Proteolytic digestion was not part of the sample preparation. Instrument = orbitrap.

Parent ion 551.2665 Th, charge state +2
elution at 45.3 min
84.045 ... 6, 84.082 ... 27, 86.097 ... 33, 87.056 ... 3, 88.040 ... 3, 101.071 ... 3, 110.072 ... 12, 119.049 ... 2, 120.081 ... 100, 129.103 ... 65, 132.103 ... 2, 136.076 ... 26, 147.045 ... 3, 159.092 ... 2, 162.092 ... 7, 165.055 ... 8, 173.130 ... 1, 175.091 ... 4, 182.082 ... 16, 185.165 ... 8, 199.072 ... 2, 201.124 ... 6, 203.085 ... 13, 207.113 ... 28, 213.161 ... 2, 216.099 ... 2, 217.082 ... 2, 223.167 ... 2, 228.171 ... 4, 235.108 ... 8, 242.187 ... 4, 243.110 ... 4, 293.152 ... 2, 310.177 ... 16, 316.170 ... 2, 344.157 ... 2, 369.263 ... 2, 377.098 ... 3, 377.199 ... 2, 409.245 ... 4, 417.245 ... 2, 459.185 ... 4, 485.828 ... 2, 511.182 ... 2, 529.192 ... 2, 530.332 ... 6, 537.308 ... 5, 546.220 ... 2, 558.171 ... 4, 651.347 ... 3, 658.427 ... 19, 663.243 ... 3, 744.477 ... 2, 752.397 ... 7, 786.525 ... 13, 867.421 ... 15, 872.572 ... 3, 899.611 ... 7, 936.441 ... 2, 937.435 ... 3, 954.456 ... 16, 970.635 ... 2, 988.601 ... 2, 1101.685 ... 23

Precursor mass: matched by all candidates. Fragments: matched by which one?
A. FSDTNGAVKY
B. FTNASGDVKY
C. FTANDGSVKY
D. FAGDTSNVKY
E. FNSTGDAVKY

Choice A, FSDTNGAVKY. b and y ion matches: 9 for A, 4 for B, 4 for C, 4 for D and 5 for E.

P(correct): 99%
Marked peaks:
| m/z | ion |
|---|---|
| 84.082 | K-NH3 immonium |
| 87.056 | N immonium |
| 88.040 | D immonium |
| 120.081 | F immonium |
| 136.076 | Y immonium |
| 182.082 | y1 |
| 199.072 | int DT-H2O |
| 207.113 | a2 |
| 216.099 | int TN |
| 217.082 | int DT |
| 228.171 | int VK |
| 235.108 | b2 |
| 243.110 | int NGA |
| 293.152 | y2-NH3 |
| 310.177 | y2 |
| 344.157 | int TNGA |
| 409.245 | y3 |
| 537.308 | y5 |
| 651.347 | y6 |
| 752.397 | y7 |
| 867.421 | y8 |
| 936.441 | y9-H2O |
| 937.435 | y9-NH3 |
| 954.456 | y9 |
Probably co-isolated: MALKKIREL [z=2] - y1 132.103, b2 203.085, b3 316.170, y3 417.245, y4 530.332, y5 658.427, y6 786.525, y7 899.611